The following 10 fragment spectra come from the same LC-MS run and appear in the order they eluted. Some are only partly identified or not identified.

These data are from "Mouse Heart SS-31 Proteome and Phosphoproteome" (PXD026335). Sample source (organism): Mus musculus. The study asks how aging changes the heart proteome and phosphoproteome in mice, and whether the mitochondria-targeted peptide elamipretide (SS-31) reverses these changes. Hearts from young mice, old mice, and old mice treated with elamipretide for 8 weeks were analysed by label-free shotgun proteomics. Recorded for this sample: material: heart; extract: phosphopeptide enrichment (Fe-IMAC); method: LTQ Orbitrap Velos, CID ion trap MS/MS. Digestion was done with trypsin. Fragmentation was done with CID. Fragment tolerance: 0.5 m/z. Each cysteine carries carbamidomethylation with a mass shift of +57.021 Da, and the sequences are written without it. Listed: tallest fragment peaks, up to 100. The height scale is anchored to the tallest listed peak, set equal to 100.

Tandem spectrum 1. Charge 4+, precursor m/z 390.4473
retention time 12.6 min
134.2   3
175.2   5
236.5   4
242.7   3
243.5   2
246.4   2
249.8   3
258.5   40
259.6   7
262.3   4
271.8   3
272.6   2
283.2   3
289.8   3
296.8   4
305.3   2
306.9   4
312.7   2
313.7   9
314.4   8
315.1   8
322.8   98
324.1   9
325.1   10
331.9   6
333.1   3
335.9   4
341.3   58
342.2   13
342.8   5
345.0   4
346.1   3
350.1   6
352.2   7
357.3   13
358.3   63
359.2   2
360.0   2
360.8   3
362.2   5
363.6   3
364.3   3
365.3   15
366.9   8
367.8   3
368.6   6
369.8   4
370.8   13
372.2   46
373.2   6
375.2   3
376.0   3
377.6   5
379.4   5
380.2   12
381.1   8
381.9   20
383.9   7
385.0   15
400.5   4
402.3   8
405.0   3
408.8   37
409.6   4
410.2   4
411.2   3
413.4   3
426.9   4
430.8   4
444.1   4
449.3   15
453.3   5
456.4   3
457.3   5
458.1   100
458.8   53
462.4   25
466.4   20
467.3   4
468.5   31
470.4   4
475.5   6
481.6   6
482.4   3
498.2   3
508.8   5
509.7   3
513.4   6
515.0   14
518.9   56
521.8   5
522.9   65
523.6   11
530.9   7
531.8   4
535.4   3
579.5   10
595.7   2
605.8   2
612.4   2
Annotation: no assignments
Peptide call: no peptide assigned

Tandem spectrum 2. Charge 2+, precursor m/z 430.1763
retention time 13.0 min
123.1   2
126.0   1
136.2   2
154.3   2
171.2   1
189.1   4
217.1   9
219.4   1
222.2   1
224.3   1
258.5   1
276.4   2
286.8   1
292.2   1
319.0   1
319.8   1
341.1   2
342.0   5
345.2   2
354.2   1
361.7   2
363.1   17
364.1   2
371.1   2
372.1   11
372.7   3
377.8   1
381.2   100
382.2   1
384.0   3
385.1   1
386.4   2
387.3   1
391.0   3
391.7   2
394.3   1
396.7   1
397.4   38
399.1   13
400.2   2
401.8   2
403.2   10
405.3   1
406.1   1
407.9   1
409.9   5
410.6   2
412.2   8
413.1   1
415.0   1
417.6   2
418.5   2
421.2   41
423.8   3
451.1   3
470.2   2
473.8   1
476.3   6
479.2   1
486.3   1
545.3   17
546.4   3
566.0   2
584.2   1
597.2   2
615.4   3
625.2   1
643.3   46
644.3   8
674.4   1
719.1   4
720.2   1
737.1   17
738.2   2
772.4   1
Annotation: y3 +SEK = 363.1, y4 +L = 476.3, y5 +S[+79.9663] = 643.3, b2 +SE = 217.1, b3 +S[+79.9663] = 384.0, y5-H3PO4 = 545.3, b4-H3PO4 = 399.1, b6-H3PO4 = 615.4, a2 = 189.1, prec-H3PO4(2+) = 381.2, prec-H2O(2+) = 421.2, y3 13C = 364.1, b3 13C = 385.1, b4-H3PO4 13C = 400.2, y5-H3PO4 13C = 546.4, y5 13C = 644.3
Peptide call: SES[+79.9663]LSEK
Match probability: 99%
Modifications: phosphorylation on S3; Monoisotopic mass: 858.3372 Da; Backbone bonds with an ion: 3 of 6

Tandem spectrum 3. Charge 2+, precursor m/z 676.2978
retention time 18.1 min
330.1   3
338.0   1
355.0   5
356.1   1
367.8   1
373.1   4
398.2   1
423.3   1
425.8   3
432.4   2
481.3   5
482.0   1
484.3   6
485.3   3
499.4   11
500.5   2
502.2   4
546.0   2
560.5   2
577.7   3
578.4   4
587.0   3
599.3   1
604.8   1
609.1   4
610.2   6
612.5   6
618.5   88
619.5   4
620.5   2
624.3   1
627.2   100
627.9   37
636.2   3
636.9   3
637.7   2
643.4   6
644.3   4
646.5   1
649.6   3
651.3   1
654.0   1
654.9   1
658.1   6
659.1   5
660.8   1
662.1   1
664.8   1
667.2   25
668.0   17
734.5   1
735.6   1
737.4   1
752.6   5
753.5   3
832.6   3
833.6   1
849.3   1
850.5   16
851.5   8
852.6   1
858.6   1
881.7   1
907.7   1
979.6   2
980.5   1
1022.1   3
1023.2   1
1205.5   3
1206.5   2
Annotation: no assignments
Peptide call: unassigned

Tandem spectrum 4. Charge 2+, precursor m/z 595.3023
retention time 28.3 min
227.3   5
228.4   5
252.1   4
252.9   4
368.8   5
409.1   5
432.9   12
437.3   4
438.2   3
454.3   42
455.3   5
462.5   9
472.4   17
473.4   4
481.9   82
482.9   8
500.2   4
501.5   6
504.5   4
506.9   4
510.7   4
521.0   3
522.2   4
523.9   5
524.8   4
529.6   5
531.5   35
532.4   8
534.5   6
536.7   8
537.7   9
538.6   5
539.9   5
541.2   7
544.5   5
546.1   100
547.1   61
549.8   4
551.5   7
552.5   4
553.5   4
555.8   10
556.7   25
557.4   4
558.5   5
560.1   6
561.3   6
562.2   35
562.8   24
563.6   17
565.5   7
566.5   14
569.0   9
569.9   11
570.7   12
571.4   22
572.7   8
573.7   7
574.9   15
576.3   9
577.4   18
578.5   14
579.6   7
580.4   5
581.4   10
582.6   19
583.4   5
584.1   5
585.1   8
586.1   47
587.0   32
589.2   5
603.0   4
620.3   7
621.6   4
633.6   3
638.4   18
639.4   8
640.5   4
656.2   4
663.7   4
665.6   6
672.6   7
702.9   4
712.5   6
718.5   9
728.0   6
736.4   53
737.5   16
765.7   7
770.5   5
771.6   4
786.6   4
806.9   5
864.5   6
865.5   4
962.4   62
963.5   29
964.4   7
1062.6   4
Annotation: y4 = 472.4, y6 +PS[+79.9663] = 736.4, y8 +PE = 962.4, y8(2+) = 481.9, y9(2+) +V = 531.5, b4 = 454.3, b5 +P = 551.5, b6 +S[+79.9663] = 718.5, y5-H3PO4 = 541.2, y6-H3PO4 = 638.4, y8-H3PO4 = 864.5, b4-NH3 = 437.3, b6-H3PO4 = 620.3, prec-H3PO4(2+) = 546.1, prec-H2O(2+) = 586.1, y4 13C = 473.4, y6 13C = 737.5
Peptide call: KVPEPS[+79.9663]PVTR
Match probability: 90%
Modifications: phosphorylation on S6; Monoisotopic mass: 1188.5904 Da; Backbone bonds with an ion: 5 of 9; From protein: Kinesin-like protein KIF21A (Kif21a, Q9QXL2)

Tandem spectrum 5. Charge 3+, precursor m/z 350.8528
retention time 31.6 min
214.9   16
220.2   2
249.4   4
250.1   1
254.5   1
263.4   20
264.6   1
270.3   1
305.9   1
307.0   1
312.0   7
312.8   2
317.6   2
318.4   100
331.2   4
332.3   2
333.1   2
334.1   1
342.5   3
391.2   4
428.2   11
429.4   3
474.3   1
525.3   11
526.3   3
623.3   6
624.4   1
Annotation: y3 +GVR = 331.2, y4 +P = 428.2, y4(2+) = 214.9, y7(2+) +S[+79.9663]SV = 391.2, b5 = 623.3, y7-H3PO4(2+) = 342.5, b5-H3PO4 = 525.3, b5-H3PO4(2+) = 263.4, prec-H3PO4(3+) = 318.4, y4 13C = 429.4, b5-H3PO4 13C = 526.3, b5 13C = 624.4
Peptide call: LRS[+79.9663]SVPGVR
Match probability: 40%
Lower-ranked matches: LRSS[+79.9663]VPGVR (confidence 20%)
Localization is not certain.

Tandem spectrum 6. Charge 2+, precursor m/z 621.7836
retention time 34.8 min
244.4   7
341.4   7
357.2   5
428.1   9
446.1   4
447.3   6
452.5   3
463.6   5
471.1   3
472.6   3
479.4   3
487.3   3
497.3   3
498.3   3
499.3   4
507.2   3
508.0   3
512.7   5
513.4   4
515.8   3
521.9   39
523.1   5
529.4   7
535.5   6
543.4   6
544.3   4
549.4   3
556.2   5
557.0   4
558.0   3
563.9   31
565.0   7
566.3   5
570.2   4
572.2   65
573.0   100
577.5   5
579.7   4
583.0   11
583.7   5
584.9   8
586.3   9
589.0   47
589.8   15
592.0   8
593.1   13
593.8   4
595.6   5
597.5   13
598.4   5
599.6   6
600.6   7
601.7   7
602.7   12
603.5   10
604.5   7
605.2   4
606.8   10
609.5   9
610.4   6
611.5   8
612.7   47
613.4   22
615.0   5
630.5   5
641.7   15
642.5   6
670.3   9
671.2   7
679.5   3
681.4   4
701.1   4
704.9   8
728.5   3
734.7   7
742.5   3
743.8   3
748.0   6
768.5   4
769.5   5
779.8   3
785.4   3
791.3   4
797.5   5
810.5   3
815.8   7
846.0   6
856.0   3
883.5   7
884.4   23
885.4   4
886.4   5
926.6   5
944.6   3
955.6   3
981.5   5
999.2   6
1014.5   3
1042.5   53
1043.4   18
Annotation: y3 +LPK = 357.2, y5 +GD = 529.4, y8 +SS[+79.9663]T = 884.4, y10 +SA = 1042.5, y10(2+) = 521.9, b9 = 886.4, y10-H3PO4 = 944.6, b5-H2O = 428.1, b10-H2O = 981.5, prec-H3PO4(2+) = 573.0, prec-H2O(2+) = 612.7, y8 13C = 885.4
Peptide call: TVSASS[+79.9663]TGDLPK
Match probability: 80%
Lower-ranked matches: TVSAS[+79.9663]STGDLPK (confidence 10%)
Localization is not certain.
From protein: SRSF protein kinase 2 (Srpk2, O54781)

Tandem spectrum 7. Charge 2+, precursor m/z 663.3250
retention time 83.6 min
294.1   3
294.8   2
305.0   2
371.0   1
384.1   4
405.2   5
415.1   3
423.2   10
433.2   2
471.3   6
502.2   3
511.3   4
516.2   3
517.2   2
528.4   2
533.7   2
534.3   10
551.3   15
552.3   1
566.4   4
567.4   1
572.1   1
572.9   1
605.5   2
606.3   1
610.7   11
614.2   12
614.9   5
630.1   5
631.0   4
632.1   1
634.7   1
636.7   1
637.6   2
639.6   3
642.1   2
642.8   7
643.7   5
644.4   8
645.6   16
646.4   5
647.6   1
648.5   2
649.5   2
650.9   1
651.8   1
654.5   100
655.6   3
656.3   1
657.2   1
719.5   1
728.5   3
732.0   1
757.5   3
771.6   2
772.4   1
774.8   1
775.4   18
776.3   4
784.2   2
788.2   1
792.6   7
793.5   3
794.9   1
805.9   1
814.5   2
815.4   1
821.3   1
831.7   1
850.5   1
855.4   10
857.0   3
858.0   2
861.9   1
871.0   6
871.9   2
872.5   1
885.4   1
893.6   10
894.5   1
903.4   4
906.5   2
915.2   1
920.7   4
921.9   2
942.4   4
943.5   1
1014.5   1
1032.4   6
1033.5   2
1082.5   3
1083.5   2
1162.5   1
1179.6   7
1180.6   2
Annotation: y2 +FK = 294.1, y3 +E = 423.2, y4 +Q = 551.3, y6 +QI = 792.6, y7 +T = 893.6, y8(2+) +Q = 511.3, b4 = 534.3, b6 +QI = 775.4, b7 +Q = 903.4, b8 +E = 1032.4, b9 +F = 1179.6, b3-H2O = 415.1, b4-H2O = 516.2, b5-H2O = 644.4, b6-H2O = 757.5, prec-H2O(2+) = 654.5, y4 13C = 552.3, b6 13C = 776.3, y6 13C = 793.5, y7 13C = 894.5, b8 13C = 1033.5, b9 13C = 1180.6
Peptide call: [+42.0106]-FDQTQIQEFK
Match probability: 85%
Modifications: acetylation on the N-terminus; Monoisotopic mass: 1324.6299 Da; Backbone bonds with an ion: 7 of 9

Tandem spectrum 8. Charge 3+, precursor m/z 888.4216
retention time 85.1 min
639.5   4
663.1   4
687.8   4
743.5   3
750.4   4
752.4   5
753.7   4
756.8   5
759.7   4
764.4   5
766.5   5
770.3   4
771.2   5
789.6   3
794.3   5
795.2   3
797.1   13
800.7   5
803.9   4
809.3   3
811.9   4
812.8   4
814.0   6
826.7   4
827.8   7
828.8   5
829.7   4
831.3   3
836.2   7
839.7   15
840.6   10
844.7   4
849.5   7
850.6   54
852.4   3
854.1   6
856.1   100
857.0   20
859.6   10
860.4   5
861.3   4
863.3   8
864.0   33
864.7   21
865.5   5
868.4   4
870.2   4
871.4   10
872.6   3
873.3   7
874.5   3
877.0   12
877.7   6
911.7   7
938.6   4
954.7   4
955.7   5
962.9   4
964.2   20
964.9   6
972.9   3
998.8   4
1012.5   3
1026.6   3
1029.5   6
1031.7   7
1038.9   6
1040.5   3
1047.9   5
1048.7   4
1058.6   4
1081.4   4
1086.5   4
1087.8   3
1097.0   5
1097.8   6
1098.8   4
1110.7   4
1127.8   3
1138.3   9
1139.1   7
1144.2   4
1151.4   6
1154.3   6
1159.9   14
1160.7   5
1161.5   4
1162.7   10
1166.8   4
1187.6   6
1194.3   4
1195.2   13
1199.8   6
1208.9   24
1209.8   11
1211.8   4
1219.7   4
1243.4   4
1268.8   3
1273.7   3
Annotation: y17(2+) = 964.2, b16(2+) = 877.0, b22(2+) = 1208.9, y22-H3PO4(2+) = 1162.7, b22-H3PO4(2+) = 1159.9, prec-H3PO4(3+) = 856.1
Peptide call: KLGGDVS[+79.9663]PTQIDVSQFGSFKEDTK
Match probability: 75%

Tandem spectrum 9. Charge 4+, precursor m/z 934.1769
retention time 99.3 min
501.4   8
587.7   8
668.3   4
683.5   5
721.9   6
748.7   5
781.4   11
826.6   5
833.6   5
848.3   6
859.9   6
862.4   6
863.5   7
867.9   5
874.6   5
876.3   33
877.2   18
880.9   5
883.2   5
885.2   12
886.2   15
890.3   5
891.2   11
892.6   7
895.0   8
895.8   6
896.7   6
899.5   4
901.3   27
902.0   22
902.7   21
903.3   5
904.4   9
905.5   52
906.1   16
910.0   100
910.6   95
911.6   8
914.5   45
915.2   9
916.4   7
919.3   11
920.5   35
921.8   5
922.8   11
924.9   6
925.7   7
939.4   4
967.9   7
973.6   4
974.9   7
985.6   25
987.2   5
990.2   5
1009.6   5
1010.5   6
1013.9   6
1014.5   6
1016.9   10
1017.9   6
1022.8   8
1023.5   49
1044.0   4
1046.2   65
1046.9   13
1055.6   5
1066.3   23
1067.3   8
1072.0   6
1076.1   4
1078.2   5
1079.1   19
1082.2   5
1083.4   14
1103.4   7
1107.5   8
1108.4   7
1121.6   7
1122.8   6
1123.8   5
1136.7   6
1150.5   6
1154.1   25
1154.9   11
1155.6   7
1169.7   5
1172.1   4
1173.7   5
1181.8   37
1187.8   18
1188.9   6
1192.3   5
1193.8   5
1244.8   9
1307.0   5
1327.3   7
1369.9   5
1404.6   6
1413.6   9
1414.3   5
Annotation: no assignments
Peptide call: none found

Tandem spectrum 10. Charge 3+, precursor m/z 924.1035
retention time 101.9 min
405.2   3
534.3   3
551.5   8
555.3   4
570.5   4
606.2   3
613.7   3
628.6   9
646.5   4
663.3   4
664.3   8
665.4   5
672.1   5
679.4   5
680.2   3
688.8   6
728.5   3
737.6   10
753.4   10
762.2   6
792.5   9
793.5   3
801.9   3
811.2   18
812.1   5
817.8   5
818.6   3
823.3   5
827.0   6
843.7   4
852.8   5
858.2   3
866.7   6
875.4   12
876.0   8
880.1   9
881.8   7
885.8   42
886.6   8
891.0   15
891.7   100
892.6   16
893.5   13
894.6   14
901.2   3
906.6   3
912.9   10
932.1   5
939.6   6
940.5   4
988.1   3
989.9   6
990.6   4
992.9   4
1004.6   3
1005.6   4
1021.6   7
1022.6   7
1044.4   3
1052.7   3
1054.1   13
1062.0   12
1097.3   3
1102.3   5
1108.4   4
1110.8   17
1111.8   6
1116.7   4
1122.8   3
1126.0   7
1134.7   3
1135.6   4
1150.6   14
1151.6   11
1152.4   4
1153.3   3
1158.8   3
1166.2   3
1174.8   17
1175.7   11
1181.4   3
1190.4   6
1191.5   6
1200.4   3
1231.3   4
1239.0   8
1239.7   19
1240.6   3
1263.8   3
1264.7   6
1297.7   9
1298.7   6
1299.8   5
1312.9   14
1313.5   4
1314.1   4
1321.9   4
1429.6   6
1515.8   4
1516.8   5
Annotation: y5 = 664.3, y6 +Q = 792.5, y8 +QT = 1021.6, y9 +E = 1150.6, y10 +F = 1297.7, y12 +SM = 1515.8, b7 = 728.5, b11(2+) = 628.6, b13(2+) +SM = 737.6, b14(2+) +F = 811.2, b18(2+) = 1054.1, b19(2+) +I = 1110.8, b20(2+) +Q = 1174.8, y3-H2O = 405.2, b19-H3PO4(2+) = 1062.0, b22-H3PO4(2+) = 1263.8, b15(2+) or y7-H2O = 875.4, b22(2+) or y22-H2O(2+) = 1312.9, prec-H3PO4(3+) = 891.7, y6 13C = 793.5, y9 13C = 1151.6, y10 13C = 1298.7
Peptide call: KRIEGGSS[+79.9663]NVFSMFEQTQIQEFK
Match probability: 45%
Lower-ranked matches: KRIEGGSSNVFS[+79.9663]MFEQTQIQEFK (confidence 30%); KRIEGGS[+79.9663]SNVFSMFEQTQIQEFK (confidence 20%)
Localization is not certain.